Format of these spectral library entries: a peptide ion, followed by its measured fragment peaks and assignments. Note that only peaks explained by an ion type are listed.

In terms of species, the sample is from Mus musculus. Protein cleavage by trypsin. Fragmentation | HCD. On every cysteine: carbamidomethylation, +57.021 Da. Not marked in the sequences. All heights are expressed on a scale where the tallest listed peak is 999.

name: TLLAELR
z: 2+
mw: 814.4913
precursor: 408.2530
peak_list:
- [158.09, 55, "y1-NH3"]
- [175.12, 151, "y1"]
- [187.14, 999, "a2"]
- [215.14, 212, "b2"]
- [271.18, 93, "y2-NH3"]
- [288.20, 302, "y2"]
- [314.17, 90, "internal-LAE"]
- [417.24, 50, "y3"]
- [471.26, 58, "y4-NH3"]
- [488.28, 375, "y4"]
- [601.37, 842, "y5"]
P(correct): 99%

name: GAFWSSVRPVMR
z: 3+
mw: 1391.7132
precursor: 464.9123
peak_list:
- [120.08, 973, "Imm-F"]
- [129.07, 55, "b2"]
- [158.09, 24, "y1-NH3"]
- [159.09, 365, "Imm-W"]
- [175.12, 200, "y1"]
- [289.13, 36, "y2-NH3"]
- [306.16, 181, "y2"]
- [334.15, 34, "internal-FW"]
- [379.23, 36, "y6^2"]
- [422.74, 107, "y7^2"]
- [430.24, 52, "internal-SSVR"]
- [457.75, 32, "y8-NH3^2"]
- [485.26, 55, "y4-NH3"]
- [502.28, 315, "y4"]
- [550.29, 51, "y9-H2O^2"]
- [559.30, 999, "y9^2"]
- [632.84, 403, "y10^2"]
- [641.36, 107, "y5-NH3"]
- [740.43, 72, "y6-NH3"]
- [827.46, 135, "y7-NH3"]
- [914.49, 201, "y8-NH3"]
P(correct): 99%